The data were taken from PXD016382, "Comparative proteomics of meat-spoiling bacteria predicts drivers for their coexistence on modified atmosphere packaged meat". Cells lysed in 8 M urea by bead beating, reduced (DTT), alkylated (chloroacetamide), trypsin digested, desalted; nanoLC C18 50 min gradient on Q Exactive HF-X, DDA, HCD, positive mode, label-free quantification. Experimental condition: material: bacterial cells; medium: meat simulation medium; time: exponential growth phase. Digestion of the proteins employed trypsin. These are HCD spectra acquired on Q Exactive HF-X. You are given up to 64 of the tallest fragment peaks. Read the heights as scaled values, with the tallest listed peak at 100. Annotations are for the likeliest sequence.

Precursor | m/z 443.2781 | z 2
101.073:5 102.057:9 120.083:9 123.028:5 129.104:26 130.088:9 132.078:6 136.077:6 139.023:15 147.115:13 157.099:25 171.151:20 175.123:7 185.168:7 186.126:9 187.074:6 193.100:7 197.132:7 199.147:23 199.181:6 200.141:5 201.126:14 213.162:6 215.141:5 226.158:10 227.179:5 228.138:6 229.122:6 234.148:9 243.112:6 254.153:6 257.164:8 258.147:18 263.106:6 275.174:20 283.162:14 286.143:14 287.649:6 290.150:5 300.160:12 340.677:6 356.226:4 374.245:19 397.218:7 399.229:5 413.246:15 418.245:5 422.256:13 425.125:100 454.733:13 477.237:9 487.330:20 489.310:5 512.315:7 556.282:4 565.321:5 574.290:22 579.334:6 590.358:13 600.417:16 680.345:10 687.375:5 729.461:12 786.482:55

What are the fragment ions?
immonium Q (101.07); immonium E (102.06); a2 (129.10); y1-NH3 (130.09); y1 (147.12); b2 (157.10); y2-H2O (257.16); a3 (258.15); y2 (275.17); b3 (286.14); internal-GEI (300.16); y6-H2O²⁺ (356.23); y3 (374.25); b4 (399.23); internal-GEIL (413.25); y4 (487.33); b5 (512.32); y5 (600.42); y6 (729.46); y7 (786.48)

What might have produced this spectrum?
VGEILVQK [0.99]

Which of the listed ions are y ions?
y1, y2, y3, y4, y5, y6 and y7.

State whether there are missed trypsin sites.
It has none.

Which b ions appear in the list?
b2, b3, b4 and b5.

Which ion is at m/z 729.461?
That's y6 at m/z 729.461, in other words the last 6 residues (EILVQK), charge 1+.